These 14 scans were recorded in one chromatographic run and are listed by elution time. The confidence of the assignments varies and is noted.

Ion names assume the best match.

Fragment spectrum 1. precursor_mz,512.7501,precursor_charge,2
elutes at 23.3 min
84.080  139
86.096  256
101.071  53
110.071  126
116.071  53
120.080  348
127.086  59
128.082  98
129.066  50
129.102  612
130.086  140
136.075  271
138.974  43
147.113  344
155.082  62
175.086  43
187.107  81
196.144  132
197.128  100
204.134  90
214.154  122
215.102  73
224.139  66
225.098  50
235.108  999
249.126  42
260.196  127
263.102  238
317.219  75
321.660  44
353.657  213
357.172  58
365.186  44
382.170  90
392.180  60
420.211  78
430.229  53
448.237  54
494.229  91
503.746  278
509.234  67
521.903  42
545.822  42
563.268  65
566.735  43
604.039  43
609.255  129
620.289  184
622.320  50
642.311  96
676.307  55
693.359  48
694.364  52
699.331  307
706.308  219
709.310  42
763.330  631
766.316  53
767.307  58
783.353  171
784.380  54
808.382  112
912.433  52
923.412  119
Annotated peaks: 84.08 K-NH3 immonium, 86.10 L/I immonium, 101.07 a1, 129.10 y1-H2O, 130.09 y1-NH3, 136.08 Y immonium, 147.11 y1, 187.11 y2-NH3, 204.13 y2, 214.15 a2, 224.14 b2-H2O, 392.18 y7^2, 420.21 y4, 503.75 precursor-H2O^2, 563.27 y5, 620.29 y6, 783.35 y7
Putative peptide: QLYGE(me)SEGK
Match confidence: good, 85%
Also possible: another sequence or form - speculative, 15%

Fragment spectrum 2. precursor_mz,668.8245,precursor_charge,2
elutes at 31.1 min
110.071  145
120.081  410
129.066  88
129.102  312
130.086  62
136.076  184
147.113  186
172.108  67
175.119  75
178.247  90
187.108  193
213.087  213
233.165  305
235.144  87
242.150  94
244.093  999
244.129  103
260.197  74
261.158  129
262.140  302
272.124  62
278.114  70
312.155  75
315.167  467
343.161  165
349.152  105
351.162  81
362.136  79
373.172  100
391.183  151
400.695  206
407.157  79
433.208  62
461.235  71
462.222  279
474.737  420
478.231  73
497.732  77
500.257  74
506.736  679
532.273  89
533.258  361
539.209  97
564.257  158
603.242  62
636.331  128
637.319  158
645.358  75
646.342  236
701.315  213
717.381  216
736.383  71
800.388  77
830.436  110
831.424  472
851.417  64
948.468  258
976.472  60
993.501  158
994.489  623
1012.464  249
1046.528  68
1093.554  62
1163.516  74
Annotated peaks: 129.07 b2, 129.10 y1-H2O, 130.09 y1-NH3, 136.08 Y immonium, 147.11 y1, 244.09 b3, 244.13 y2-H2O, 262.14 y2, 272.12 internal GDV, 278.11 internal YN, 315.17 a4, 343.16 b4, 349.15 internal YNA, 373.17 y3-H2O, 391.18 y3, 462.22 y4, 533.26 y5, 603.24 b6-NH3, 646.34 y6, 717.38 y7, 831.42 y8, 976.47 y9-H2O, 994.49 y9, 1093.55 y10
Putative peptide: AGDVYNALAAEN(deam)K
Match confidence: firm, 98%

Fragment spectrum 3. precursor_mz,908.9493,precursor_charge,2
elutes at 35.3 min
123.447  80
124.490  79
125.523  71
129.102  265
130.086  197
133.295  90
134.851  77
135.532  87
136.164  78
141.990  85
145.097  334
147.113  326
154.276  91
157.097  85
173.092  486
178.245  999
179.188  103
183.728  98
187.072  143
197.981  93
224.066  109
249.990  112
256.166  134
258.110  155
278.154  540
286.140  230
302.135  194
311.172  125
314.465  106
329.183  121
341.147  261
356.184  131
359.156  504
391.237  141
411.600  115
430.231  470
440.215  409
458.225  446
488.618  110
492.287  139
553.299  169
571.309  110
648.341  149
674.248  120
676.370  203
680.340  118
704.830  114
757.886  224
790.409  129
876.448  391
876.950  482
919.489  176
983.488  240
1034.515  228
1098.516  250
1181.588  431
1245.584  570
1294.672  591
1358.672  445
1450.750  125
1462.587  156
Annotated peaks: 129.10 y1-H2O, 130.09 y1-NH3, 145.10 a2, 147.11 y1, 157.10 internal GV, 173.09 b2, 187.07 internal EG, 258.11 internal AEG, 278.15 y2, 286.14 internal EGV, 302.14 b3, 341.15 b4-H2O, 359.16 b4, 391.24 y3, 430.23 a5, 440.22 b5-H2O, 458.23 b5, 492.29 y4, 553.30 b6-H2O, 571.31 b6, 676.37 y6-CH4SO, 757.89 y13^2, 876.45 precursor-CH4SO^2, 876.95 precursor-CH4SO^2 isotope, 919.49 y8-CH4SO, 983.49 y8, 1034.52 y9-CH4SO, 1098.52 y9, 1181.59 y10-CH4SO, 1245.58 y10, 1294.67 y11-CH4SO, 1358.67 y11
Putative peptide: TAEGVLFDKDM(ox)TTLMK with an M+1 precursor
Match confidence: firm, 99%

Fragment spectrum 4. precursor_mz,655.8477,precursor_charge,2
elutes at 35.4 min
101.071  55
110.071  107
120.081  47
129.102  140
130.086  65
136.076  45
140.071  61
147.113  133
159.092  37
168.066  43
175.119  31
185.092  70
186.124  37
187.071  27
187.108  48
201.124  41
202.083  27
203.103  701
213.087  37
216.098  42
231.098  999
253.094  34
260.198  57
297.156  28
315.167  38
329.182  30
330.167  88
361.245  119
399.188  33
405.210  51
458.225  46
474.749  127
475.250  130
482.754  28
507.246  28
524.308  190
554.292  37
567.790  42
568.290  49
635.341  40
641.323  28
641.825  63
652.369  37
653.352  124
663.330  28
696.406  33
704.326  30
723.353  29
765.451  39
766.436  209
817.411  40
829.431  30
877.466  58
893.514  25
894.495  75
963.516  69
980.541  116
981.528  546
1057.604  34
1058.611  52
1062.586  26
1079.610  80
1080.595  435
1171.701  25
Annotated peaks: 101.07 Q immonium, 129.10 y1-H2O, 130.09 y1-NH3, 136.08 Y immonium, 147.11 y1, 187.11 internal VS, 203.10 a2, 213.09 b2-H2O, 216.10 internal SQ, 231.10 b2, 260.20 y2, 297.16 internal VSQ-H2O, 315.17 internal VSQ, 329.18 internal SQL, 330.17 b3, 361.25 y3, 399.19 b4-H2O, 458.23 internal SQLQ(deam), 482.75 y8-NH3^2, 507.25 internal LQ(deam)YT, 524.31 y4, 635.34 y5-H2O, 653.35 y5, 766.44 y6, 877.47 y7-NH3, 894.50 y7, 963.52 y8-H2O, 981.53 y8, 1062.59 y9-H2O, 1080.60 y9
Putative peptide: TEVSQLQ(deam)YTLK
Match confidence: firm, 98%

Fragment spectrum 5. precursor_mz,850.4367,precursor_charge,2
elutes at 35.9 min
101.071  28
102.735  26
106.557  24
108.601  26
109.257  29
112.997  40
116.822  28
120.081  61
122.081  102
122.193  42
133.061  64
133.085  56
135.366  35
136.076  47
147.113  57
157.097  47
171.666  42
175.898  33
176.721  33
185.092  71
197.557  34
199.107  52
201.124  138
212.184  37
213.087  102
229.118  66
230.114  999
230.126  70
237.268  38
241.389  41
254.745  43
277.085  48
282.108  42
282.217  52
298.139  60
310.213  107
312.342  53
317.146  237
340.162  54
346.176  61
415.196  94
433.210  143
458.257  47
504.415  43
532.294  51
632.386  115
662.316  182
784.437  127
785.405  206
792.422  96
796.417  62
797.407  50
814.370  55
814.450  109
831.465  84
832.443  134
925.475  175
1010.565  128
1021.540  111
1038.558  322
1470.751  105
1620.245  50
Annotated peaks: 101.07 Q immonium, 120.08 F immonium, 133.06 y1, 157.10 internal SP-CO, 185.09 internal SP, 199.11 internal PT, 201.12 internal LS, 213.09 y2-NH3, 230.11 y2, 317.15 y3, 340.16 internal GGPQ, 346.18 internal PTF, 433.21 internal PTFS, 458.26 b4, 662.32 y6, 797.41 b8, 925.48 b9, 1010.57 a10, 1021.54 b10-NH3, 1038.56 b10, 1470.75 b14
Putative peptide: KLSEGGPQQIPTFSPN
Match confidence: good, 90%

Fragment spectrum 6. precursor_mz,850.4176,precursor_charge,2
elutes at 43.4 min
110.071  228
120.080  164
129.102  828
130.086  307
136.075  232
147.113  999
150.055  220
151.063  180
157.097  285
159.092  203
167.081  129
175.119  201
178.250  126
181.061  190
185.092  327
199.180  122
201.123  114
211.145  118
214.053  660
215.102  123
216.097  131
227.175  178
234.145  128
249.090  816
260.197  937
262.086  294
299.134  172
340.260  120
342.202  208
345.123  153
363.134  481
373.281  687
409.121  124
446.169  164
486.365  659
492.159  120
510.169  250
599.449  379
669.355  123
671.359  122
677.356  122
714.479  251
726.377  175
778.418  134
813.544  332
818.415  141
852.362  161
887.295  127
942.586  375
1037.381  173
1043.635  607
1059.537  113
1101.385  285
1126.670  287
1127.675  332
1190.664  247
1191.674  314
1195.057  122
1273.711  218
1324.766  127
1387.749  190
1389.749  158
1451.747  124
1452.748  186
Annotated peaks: 129.10 y1-H2O, 130.09 y1-NH3, 147.11 y1, 185.09 b2-CH4SO, 199.18 internal IL-CO, 215.10 internal VD, 227.18 internal IL, 249.09 b2, 260.20 y2, 262.09 internal M(ox)N, 299.13 b3-CH4SO, 340.26 internal ILL, 342.20 internal DIL, 345.12 b3-H2O, 363.13 b3, 373.28 y3, 409.12 internal NMM(diox), 486.37 y4, 510.17 internal NMM(diox)T, 599.45 y5, 669.36 y11^2, 714.48 y6, 726.38 y12^2, 813.54 y7, 818.42 precursor-CH4SO^2, 887.30 b7, 942.59 y8, 1043.64 y9, 1101.39 b9, 1451.75 y12, 1452.75 y12 isotope
Putative peptide: TM(ox)NMM(diox)TEVDILLIK
Match confidence: tentative, 55%
Also possible: TM(ox)NM(diox)MTEVDILLIK - speculative, 35%
The peaks do not settle the modification site.

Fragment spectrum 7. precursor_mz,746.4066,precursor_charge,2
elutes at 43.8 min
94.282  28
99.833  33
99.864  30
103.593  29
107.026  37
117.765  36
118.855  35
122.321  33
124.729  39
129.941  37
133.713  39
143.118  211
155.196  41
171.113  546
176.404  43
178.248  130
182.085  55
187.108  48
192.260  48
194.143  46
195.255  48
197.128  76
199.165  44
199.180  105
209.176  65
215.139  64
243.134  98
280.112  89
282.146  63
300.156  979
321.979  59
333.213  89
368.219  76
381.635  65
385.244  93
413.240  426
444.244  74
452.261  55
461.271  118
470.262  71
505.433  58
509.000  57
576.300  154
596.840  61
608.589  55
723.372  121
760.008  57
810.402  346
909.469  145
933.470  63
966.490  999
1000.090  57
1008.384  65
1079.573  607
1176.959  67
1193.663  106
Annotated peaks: 143.12 a2, 171.11 b2, 187.11 internal VS, 215.14 internal LE-CO, 243.13 internal LE, 282.15 b3-H2O, 300.16 b3, 333.21 y2, 385.24 a4, 413.24 b4, 444.24 y3-NH3, 461.27 y3, 576.30 y4, 723.37 y5, 810.40 y6, 909.47 y7, 966.49 y8, 1079.57 y9
Putative peptide: GLEIIGVSFDQK(cm)K
Match confidence: tentative, 50%
Also possible: GLEIIGVSFDQKK(cm) - speculative, 25%; another sequence or form - speculative, 25%
The peaks do not settle the modification site.

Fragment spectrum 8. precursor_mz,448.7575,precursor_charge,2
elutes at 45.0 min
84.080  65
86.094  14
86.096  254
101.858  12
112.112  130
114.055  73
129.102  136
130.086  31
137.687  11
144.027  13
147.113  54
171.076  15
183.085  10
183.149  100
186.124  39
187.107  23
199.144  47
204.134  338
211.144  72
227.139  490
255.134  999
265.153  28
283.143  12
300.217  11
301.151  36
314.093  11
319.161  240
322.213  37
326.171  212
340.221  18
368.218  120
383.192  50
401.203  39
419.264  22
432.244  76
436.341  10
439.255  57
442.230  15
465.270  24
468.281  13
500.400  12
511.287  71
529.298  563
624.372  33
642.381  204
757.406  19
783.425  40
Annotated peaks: 84.08 K-NH3 immonium, 86.10 L/I immonium, 112.11 a1, 129.10 y1-H2O, 130.09 y1-NH3, 147.11 y1, 183.15 internal LP-CO, 186.12 y2-H2O, 187.11 y2-NH3, 204.13 y2, 211.14 internal LP, 227.14 a2, 255.13 b2, 265.15 y5^2, 301.15 y3-H2O, 319.16 y3, 326.17 internal DLP, 340.22 a3, 368.22 b3, 383.19 internal PLDG, 432.24 y4, 439.26 internal DLPL, 465.27 b4, 511.29 y5-H2O, 529.30 y5, 624.37 y6-H2O, 642.38 y6, 757.41 y7
Putative peptide: (+26)-LDLPLDGK
Match confidence: good, 90%

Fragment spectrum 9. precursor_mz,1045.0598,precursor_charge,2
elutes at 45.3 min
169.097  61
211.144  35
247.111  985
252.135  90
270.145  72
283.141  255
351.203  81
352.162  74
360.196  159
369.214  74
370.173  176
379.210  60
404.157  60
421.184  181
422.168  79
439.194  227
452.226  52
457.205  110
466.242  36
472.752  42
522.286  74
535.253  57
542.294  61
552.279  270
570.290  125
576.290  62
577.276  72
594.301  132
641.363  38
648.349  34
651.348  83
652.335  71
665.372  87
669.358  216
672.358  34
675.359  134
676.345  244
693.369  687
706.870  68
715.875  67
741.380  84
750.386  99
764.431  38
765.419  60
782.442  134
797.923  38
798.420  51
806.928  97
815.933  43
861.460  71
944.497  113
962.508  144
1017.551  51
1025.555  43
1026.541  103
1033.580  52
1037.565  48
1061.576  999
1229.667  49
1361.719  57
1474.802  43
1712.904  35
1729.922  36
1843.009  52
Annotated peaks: 169.10 internal PA, 211.14 internal LP, 247.11 y2, 252.14 internal PAT-H2O, 270.15 internal PAT, 283.14 internal PAN, 360.20 y3, 369.21 internal VPAT, 370.17 internal PANS, 379.21 b3, 452.23 internal HSQV, 457.21 internal PANSS, 466.24 b4, 522.29 b10-H2O^2, 570.29 internal PANSSI, 576.29 b5-H2O, 577.28 b5-NH3, 594.30 b5, 665.37 a6, 672.36 b13^2, 675.36 b6-H2O, 676.35 b6-NH3, 693.37 b6, 706.87 b14-H2O^2, 715.88 b14^2, 750.39 b15-H2O^2, 806.93 b16-H2O^2, 815.93 b16^2, 861.46 b8, 944.50 b9-H2O, 962.51 b9, 1033.58 a10, 1061.58 b10, 1229.67 b12, 1712.90 b17-NH3, 1729.92 b17, 1843.01 b18
Putative peptide: QLHSQVPATVPANSSIVLPM
Match confidence: firm, 99%

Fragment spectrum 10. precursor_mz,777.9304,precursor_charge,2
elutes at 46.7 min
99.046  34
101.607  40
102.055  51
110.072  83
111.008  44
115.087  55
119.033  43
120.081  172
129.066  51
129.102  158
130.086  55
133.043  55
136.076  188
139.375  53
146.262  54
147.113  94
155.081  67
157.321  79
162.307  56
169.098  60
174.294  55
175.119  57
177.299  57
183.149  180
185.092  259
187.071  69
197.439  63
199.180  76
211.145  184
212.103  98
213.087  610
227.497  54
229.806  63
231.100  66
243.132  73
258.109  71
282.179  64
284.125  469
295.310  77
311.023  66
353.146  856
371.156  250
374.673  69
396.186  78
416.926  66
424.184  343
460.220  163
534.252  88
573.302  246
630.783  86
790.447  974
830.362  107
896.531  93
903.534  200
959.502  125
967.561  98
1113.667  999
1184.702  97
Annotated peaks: 102.06 E immonium, 120.08 F immonium, 129.10 y1-H2O, 130.09 y1-NH3, 147.11 y1, 169.10 internal AP, 183.15 internal PI-CO, 185.09 a2, 211.15 internal PI, 213.09 b2, 282.18 internal API, 284.13 b3, 353.15 b4-H2O, 371.16 b4, 424.18 b5-H2O, 460.22 internal PSFQ, 573.30 internal PSFQI, 790.45 y7, 903.53 y8, 1113.67 y10, 1184.70 y11
Putative peptide: (+26)-GEASAPIIPSFQIAK
Match confidence: good, 85%
Also possible: another sequence or form - speculative, 15%

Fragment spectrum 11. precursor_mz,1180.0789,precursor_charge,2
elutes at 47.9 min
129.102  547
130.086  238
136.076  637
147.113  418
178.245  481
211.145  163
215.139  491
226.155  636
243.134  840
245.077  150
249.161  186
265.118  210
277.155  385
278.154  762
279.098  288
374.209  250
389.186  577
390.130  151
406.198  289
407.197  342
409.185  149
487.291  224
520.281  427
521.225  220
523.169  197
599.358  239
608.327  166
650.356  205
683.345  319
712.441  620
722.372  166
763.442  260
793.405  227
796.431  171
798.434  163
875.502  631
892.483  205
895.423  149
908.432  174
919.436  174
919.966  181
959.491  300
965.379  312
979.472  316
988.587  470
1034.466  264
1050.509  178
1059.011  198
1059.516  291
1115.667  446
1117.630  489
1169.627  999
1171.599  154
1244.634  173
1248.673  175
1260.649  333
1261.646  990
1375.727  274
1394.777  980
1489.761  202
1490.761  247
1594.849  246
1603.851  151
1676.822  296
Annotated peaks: 129.10 y1-H2O, 130.09 y1-NH3, 136.08 Y immonium, 147.11 y1, 211.15 internal PI, 215.14 a2, 226.16 internal PK, 243.13 b2, 245.08 internal DE, 249.16 internal IY-CO, 277.16 internal IY, 278.15 y2, 279.10 internal YD, 374.21 internal PIY, 389.19 y3-H2O, 406.20 b3, 407.20 y3, 487.29 internal PIYL, 520.28 y4, 521.23 b4, 523.17 internal YDED, 599.36 internal PKPIY, 650.36 internal PIYLY, 683.35 y5, 712.44 internal PKPIYL, 763.44 internal PIYLYL, 796.43 y6, 919.97 y15^2, 959.49 y7, 965.38 b8, 1050.51 y17-NH3^2, 1059.01 y17^2, 1059.52 y17^2 isotope, 1169.63 y9, 1394.78 y11, 1594.85 y13, 1676.82 b14
Putative peptide: IEYDEDGE(me)PKPIYLYLEMK
Match confidence: fair, 80%
Also possible: IEYDE(me)DGEPKPIYLYLEMK - speculative, 5%; another sequence or form - speculative, 15%
The peaks do not settle the modification site.

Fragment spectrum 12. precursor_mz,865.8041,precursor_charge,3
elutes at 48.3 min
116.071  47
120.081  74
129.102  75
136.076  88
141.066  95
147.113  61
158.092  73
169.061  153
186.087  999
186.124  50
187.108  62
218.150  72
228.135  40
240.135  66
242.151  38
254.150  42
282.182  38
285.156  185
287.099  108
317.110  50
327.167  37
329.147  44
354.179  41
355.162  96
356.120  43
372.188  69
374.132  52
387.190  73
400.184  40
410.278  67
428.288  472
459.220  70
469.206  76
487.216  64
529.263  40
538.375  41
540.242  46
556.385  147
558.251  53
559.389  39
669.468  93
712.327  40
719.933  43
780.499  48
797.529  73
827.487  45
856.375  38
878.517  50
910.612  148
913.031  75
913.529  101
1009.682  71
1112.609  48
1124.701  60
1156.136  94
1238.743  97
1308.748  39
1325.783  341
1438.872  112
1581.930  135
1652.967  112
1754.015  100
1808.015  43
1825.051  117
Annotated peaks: 129.10 y1-H2O, 147.11 y1, 158.09 a2, 169.06 b2-NH3, 186.09 b2, 187.11 internal VS, 218.15 y2, 228.14 internal NI, 242.15 internal LQ, 282.18 internal PLA, 285.16 b3, 287.10 internal N(deam)GN, 317.11 internal SND, 354.18 b4-H2O, 355.16 b4-NH3, 372.19 b4, 374.13 internal SN(deam)GN, 400.18 internal N(deam)GNI, 410.28 y4-H2O, 428.29 y4, 459.22 a5, 469.21 b5-H2O, 487.22 b5, 556.39 y5, 669.47 y6, 780.50 y7-NH3, 797.53 y7, 910.61 y8, 913.03 y17^2, 913.53 y17^2 isotope, 1112.61 y21^2, 1156.14 y22^2, 1581.93 y14, 1652.97 y15, 1754.02 y16, 1808.02 y17-NH3, 1825.05 y17
Putative peptide: ANVSN(deam)GNIATAEISNDILQLKPLAK
Match confidence: firm, 98%

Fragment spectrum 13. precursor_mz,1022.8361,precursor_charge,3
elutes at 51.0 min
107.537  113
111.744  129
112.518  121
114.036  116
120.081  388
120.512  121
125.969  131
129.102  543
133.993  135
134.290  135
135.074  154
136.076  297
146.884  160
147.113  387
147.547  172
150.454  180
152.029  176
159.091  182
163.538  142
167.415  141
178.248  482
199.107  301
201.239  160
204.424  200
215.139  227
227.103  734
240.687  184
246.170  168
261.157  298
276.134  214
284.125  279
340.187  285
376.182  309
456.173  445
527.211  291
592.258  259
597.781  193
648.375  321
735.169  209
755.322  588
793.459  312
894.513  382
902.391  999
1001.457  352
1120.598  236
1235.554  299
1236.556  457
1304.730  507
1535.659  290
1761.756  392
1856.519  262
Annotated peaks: 120.08 F immonium, 129.10 y1-H2O, 136.08 Y immonium, 147.11 y1, 199.11 internal TP, 215.14 internal LT, 227.10 internal PE, 261.16 y2, 276.13 internal FQ, 284.13 internal PEG, 340.19 internal PEL, 376.18 y3, 456.17 internal PEGGD, 527.21 internal FYSE, 592.26 y5, 755.32 y6, 793.46 b6, 894.51 b7, 902.39 y7, 1001.46 y8, 1120.60 b9, 1235.55 y10, 1236.56 y10 isotope, 1304.73 b11, 1535.66 y14, 1761.76 y16
Putative peptide: KYFQLLTPELAPEGGDASFVFYSEDNK with an M+1 precursor
Match confidence: firm, 99%

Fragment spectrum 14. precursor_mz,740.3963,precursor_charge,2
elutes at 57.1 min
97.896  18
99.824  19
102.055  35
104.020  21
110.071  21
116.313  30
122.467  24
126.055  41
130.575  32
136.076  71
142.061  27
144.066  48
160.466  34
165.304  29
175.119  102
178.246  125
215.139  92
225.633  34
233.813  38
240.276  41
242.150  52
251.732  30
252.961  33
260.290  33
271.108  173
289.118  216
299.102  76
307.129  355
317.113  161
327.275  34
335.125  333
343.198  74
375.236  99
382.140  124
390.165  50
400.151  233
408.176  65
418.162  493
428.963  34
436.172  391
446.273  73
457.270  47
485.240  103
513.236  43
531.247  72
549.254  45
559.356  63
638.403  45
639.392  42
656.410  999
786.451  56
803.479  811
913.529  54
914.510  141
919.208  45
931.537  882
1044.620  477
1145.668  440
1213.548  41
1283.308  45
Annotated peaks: 102.06 E immonium, 136.08 Y immonium, 144.07 a1, 175.12 y1, 215.14 internal TL, 242.15 internal LQ, 307.13 a2, 317.11 b2-H2O, 335.13 b2, 343.20 internal TLQ, 375.24 y3, 408.18 a3, 418.16 b3-H2O, 436.17 b3, 446.27 y4, 457.27 y8-H2O^2, 531.25 b4-H2O, 549.25 b4, 559.36 y5, 638.40 y6-H2O, 656.41 y6, 786.45 y7-NH3, 803.48 y7, 913.53 y8-H2O, 914.51 y8-NH3, 931.54 y8, 1044.62 y9, 1145.67 y10
Putative peptide: (ac)-EYTLQFPLASIR
Match confidence: good, 85%
Also possible: another sequence or form - speculative, 15%

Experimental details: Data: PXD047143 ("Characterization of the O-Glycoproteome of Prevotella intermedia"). Organism: Prevotella intermedia ATCC 25611 = DSM 20706. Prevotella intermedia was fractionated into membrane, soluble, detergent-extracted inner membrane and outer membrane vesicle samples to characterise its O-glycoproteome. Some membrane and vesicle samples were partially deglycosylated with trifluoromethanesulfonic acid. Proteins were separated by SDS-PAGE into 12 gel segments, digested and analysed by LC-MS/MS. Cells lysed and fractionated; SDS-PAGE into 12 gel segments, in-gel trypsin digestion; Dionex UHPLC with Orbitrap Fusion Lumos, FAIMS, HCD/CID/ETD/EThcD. Sample conditions: strain: ATCC 25611. Enzyme used for proteolysis: trypsin. Acquisition instrument: Orbitrap Fusion Lumos.